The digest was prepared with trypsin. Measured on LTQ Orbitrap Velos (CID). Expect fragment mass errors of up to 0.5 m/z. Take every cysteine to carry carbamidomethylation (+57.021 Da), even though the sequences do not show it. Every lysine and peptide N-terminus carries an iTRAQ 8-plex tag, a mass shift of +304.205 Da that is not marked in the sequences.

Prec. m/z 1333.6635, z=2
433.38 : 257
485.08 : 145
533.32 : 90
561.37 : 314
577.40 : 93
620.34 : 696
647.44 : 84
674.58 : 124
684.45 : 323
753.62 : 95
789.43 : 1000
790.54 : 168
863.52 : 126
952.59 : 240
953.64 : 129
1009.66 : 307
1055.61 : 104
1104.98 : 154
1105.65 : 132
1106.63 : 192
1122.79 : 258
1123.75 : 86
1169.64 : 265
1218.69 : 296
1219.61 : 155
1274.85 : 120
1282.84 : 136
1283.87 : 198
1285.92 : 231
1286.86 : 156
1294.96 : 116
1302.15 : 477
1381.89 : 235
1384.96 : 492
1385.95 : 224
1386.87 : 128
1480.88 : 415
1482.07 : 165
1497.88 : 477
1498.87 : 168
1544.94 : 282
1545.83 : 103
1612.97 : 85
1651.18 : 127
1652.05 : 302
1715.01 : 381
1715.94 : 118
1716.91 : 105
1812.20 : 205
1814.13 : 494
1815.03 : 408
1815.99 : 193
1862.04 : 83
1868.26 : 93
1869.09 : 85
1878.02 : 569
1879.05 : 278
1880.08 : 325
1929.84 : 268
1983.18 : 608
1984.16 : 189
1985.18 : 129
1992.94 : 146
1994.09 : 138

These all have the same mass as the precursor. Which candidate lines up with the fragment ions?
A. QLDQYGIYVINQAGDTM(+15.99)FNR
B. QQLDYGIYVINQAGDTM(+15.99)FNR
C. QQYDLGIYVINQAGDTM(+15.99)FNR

Option B. The b and y ion matches total 18 for A, 21 for B and 17 for C.

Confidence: high
Fragment assignments: b1 433.38; a2 533.32; b2 561.37; b3 674.58; y5 684.45; b4 789.43; b4 isotope 790.54; b5 952.59; b5 isotope 953.64; b6 1009.66; y9 1055.61; b7-17 1105.65; b7 1122.79; b7 isotope 1123.75; y10 1169.64; y11 1282.84; b8 1285.92; b8 isotope 1286.86; y12 1381.89; b9 1384.96; b9 isotope 1385.95; b10-17 1480.88; b10-17 isotope 1482.07; b10 1497.88; b10 isotope 1498.87; y13 1544.94; y13 isotope 1545.83; y15 1715.01; y15 isotope 1715.94; b14 1868.26; b14 isotope 1869.09; y16 1878.02; y16 isotope 1879.05; b15 1983.18; b15 isotope 1984.16; y17 1992.94; y17 isotope 1994.09